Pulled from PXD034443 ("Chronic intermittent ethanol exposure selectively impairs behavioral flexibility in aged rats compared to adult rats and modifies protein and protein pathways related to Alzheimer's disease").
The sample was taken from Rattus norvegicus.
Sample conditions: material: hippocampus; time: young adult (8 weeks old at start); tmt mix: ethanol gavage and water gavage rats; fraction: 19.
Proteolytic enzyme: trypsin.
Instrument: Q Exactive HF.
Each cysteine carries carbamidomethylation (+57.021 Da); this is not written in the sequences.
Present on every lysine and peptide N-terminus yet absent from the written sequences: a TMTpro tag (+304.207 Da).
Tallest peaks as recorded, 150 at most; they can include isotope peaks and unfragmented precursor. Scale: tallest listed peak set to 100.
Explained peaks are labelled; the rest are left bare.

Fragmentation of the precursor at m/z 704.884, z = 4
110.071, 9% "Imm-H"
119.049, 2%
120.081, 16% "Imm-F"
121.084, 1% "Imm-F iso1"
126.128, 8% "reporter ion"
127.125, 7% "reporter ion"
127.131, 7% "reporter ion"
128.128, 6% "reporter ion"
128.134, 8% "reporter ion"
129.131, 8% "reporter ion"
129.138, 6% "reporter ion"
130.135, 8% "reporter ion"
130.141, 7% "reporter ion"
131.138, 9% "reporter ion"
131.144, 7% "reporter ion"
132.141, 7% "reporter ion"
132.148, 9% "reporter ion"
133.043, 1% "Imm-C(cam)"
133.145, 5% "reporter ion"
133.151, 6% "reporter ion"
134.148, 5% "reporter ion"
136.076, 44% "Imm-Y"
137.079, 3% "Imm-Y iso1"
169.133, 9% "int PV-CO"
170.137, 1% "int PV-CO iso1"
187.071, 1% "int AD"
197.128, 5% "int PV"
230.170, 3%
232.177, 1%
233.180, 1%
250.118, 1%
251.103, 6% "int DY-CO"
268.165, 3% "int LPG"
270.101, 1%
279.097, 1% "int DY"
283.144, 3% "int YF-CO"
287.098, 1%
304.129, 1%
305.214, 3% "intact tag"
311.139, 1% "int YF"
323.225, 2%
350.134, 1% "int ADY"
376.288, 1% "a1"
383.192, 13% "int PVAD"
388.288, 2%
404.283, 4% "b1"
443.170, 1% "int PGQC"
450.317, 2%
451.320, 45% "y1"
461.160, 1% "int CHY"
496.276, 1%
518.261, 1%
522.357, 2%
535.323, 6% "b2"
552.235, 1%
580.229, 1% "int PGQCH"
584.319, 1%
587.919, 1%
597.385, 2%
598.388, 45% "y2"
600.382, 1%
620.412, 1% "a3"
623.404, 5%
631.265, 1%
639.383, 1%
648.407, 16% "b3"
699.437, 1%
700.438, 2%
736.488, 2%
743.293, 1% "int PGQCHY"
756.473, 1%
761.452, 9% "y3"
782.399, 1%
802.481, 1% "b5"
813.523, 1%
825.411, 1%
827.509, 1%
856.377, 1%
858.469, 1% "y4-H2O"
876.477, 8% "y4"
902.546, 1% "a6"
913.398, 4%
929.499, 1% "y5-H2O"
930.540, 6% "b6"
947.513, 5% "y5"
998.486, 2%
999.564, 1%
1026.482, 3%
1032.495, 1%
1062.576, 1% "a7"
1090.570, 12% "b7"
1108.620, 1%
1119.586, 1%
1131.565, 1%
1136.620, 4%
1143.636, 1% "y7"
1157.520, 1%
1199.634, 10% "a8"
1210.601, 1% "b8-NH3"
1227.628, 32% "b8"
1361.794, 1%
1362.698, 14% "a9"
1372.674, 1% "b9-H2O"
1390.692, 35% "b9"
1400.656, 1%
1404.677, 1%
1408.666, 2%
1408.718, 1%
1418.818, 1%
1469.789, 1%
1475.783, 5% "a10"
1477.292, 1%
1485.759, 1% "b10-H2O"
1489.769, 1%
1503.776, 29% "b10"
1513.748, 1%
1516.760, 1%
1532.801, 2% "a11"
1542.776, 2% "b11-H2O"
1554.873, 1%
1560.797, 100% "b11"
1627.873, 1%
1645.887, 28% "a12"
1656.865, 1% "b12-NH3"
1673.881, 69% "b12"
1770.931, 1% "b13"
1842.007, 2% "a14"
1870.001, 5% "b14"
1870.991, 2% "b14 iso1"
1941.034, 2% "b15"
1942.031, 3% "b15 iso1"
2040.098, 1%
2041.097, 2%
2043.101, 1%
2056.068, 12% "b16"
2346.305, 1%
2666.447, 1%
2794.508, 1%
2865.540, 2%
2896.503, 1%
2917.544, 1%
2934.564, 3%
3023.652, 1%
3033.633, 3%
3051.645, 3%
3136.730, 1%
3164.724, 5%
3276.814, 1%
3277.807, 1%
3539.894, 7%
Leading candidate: VMLPGQCHYLGLPVADYFK (prob. 99%)
Modified residues: only the fixed ones
Calculated monoisotopic mass: 2815.5050 Da
Intensity explained: 87%
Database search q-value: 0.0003
Stretches of unproven order: P4-G5